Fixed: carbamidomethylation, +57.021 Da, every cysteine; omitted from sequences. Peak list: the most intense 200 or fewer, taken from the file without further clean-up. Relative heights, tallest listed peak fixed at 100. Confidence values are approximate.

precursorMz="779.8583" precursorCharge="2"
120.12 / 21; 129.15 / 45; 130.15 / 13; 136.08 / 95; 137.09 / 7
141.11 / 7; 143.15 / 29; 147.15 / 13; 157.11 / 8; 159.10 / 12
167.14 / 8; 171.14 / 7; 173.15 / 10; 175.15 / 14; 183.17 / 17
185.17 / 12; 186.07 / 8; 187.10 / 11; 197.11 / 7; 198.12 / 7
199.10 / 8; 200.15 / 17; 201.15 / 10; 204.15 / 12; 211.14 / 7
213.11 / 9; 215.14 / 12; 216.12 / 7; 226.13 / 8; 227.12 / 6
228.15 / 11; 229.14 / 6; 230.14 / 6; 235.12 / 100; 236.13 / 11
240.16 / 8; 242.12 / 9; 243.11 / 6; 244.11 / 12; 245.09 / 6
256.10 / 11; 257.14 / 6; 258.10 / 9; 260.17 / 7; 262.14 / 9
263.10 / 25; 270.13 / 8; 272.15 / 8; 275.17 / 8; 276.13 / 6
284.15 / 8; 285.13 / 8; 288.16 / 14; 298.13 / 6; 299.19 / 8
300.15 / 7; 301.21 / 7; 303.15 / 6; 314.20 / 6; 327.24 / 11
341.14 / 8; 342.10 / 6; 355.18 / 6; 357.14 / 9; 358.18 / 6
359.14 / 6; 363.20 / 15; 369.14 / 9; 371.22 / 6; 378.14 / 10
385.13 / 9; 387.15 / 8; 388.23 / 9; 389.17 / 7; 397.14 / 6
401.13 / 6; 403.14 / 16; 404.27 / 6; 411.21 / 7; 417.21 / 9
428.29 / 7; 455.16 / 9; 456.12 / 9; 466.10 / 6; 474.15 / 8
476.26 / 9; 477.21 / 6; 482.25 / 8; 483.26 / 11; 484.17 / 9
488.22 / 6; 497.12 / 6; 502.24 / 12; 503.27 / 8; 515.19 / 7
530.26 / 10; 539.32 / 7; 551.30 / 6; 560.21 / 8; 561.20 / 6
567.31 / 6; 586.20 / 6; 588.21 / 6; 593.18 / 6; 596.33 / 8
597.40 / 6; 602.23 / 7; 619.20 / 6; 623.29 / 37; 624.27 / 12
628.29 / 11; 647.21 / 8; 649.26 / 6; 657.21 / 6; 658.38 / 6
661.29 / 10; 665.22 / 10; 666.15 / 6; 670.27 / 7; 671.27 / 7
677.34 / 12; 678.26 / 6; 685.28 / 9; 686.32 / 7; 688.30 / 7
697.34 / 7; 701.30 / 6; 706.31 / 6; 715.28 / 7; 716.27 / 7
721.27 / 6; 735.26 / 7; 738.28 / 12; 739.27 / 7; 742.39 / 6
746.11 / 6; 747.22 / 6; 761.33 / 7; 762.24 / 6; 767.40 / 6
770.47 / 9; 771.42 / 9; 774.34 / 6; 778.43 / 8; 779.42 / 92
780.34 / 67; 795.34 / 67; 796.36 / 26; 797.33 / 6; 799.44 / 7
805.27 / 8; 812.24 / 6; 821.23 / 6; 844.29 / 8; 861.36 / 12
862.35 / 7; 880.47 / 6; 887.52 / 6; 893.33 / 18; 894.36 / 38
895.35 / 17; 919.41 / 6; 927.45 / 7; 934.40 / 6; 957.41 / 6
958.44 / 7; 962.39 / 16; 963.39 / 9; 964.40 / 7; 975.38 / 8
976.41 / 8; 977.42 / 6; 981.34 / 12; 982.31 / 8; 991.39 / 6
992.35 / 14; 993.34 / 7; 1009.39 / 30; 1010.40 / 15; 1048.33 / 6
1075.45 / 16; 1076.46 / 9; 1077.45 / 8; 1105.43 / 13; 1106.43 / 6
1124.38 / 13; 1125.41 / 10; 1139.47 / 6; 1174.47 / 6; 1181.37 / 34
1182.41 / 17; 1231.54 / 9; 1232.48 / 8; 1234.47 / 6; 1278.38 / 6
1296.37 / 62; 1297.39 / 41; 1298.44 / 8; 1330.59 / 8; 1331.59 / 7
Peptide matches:
* YVDGDDVGDFITSR: 0.99
Elemental formula: C67H99N17O26
Monoisotopic mass: 1557.6947 Da
Mass error: +4.7 ppm
Share of listed intensity explained: 28%
From protein: Uncharacterized protein (A0A913X7I8)
Protein positions: 4285-4298
Stretches of unproven order: Y1-V2
Labelled peaks:
235.12: a2
795.34: y7
1296.37: y12
894.36: y8
623.29: y5
1181.37: y11
1009.39: y9
796.36: y7 13C
263.10: b2
120.12: imm F
1182.41: y11 13C
895.35: y8 13C
1010.40: y9 13C
363.20: y3
992.35: y9-NH3
175.15: y1
1124.38: y10
624.27: y5 13C
738.28: y6
665.22: b6
378.14: b3
1125.41: y10 13C
476.26: y4
262.14: y2
647.21: b6-H2O
739.27: y6 13C
993.34: y9-NH3 13C
991.39: y9-H2O
721.27: y6-NH3
821.23: b8

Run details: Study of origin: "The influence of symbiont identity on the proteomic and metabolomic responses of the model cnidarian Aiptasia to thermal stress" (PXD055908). Species sampled: Exaiptasia diaphana. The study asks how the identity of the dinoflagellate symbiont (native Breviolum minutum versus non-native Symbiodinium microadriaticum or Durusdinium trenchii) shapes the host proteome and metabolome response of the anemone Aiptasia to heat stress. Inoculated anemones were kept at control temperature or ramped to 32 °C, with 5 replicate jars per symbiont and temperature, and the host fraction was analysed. Sample details: material: host tissue fraction (symbionts removed). For digestion, trypsin was used. Peptides were fragmented with HCD and the spectra were recorded on Orbitrap Fusion Lumos. Expect fragment mass errors of up to 0.5 m/z.